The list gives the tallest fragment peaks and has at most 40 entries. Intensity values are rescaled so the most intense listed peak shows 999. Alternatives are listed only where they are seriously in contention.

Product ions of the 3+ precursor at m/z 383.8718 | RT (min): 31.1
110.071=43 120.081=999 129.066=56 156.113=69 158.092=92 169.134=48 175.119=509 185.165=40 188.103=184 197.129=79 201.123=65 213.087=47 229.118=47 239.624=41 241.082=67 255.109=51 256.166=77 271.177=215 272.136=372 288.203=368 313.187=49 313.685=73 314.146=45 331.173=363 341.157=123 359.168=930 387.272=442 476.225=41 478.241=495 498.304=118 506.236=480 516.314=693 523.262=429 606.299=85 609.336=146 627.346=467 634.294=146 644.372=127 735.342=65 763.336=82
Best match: RDSFQEVLR
Conf.: 0.99
Modified residues: none | Formula: C49H80N16O16 | Calculated monoisotopic mass: 1148.5938 Da | Bonds covered: 7 of 8 | Protein match: Collagen alpha-3(VI) chain (COL6A3, P12111) | Protein's organism: Homo sapiens | Stretches of unproven order: R1-D2
Peak assignments: 120.08 (immonium F); 158.09 (y1-NH3); 175.12 (y1); 201.12 (EV-CO internal); 229.12 (EV internal); 255.11 (b2-NH3); 271.18 (y2-NH3); 272.14 (b2); 288.20 (y2); 313.69 (y5-H2O++); 331.17 (a3); 341.16 (b3-H2O); 359.17 (b3); 387.27 (y3); 478.24 (a4); 498.30 (y4-H2O); 506.24 (b4); 516.31 (y4); 606.30 (a5); 627.35 (y5-NH3); 634.29 (b5); 644.37 (y5); 735.34 (a6); 763.34 (b6)

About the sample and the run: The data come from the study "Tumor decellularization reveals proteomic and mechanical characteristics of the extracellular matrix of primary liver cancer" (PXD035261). Source organism: Homo sapiens. Proteins were cut into peptides with trypsin. These are HCD spectra acquired on Orbitrap Fusion Lumos.